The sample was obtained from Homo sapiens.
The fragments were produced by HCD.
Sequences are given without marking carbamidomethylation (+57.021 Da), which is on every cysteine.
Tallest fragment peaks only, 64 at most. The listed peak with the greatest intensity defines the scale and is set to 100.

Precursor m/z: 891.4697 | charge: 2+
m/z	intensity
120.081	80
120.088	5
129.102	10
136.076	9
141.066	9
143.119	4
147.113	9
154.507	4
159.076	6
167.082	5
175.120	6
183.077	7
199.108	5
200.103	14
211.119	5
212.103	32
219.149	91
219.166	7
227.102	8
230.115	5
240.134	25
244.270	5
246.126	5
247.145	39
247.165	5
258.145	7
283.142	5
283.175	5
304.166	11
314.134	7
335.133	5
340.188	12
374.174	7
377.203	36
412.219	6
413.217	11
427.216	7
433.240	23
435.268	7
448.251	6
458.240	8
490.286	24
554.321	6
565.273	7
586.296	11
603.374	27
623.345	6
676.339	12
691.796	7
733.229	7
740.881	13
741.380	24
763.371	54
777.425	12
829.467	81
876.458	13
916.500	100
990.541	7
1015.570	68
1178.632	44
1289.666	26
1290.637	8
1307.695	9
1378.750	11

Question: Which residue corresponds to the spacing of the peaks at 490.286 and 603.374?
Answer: With a residue mass of 113.084, leucine or isoleucine (L/I) matches the gap of 113.088.

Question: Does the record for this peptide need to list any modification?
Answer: Negative.

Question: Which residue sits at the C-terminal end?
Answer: Lysine [K].

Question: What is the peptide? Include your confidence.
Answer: FVGTAQYVSPELLTEK
Confidence in the match: confident, 99%

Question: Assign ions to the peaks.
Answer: 120.081 immonium F | 129.102 y1-H2O | 136.076 immonium Y | 141.066 internal-GT-H2O | 147.113 y1 | 159.076 internal-GT | 199.108 internal-PE-CO | 200.103 internal-AQ | 212.103 internal-GTA-H2O | 219.149 a2 | 227.102 internal-PE | 230.115 internal-GTA | 247.145 b2 | 258.145 y2-H2O | 304.166 b3 | 314.134 internal-SPE | 340.188 internal-PEL | 377.203 y3 | 427.216 internal-SPEL | 458.240 b5-H2O | 490.286 y4 | 554.321 internal-PELLT | 586.296 b6-H2O | 603.374 y5 | 829.467 y7 | 916.500 y8 | 1015.570 y9 | 1178.632 y10 | 1289.666 y11-NH3

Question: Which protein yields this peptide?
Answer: 3-phosphoinositide-dependent protein kinase 1 (PDPK1, O15530), residues 242 to 257; it is shared, with other genes numbering 1.

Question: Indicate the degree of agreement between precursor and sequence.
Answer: m/z (calc) = 891.4696; error = +0.1 ppm.

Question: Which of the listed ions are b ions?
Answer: b2 and b3.